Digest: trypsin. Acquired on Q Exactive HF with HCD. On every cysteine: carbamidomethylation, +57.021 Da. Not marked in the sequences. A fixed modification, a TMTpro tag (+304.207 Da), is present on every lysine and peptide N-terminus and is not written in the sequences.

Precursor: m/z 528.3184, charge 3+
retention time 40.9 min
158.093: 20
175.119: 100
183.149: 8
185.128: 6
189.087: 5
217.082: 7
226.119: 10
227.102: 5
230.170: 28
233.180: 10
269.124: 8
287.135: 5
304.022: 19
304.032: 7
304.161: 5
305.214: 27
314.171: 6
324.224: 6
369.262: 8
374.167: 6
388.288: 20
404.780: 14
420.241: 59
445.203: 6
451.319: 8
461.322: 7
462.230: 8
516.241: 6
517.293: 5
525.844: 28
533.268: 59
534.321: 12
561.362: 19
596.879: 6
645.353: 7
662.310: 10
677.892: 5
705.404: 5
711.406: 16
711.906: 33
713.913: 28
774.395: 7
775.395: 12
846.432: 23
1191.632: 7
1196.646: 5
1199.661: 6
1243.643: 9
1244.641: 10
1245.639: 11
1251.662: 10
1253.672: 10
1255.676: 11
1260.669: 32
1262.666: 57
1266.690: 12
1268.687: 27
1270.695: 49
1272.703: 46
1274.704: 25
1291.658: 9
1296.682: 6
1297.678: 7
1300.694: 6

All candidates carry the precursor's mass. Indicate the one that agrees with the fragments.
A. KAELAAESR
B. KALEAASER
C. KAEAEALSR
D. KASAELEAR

B = KALEAASER.

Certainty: 99%
Explained peaks: 158.093 = y1-NH3+; 175.119 = y1+; 287.135 = y2-NH3+; 304.161 = y2+; 305.214 = whole tag; 314.171 = int(ALE); 369.262 = b1++; 374.167 = y3-NH3+; 404.780 = b2++; 445.203 = y4-NH3+; 461.322 = b3++; 462.230 = y4+; 516.241 = y5-NH3+; 525.844 = b4++; 533.268 = y5+; 561.362 = b5++; 596.879 = b6++; 662.310 = y6+; 775.395 = y7+; 846.432 = y8+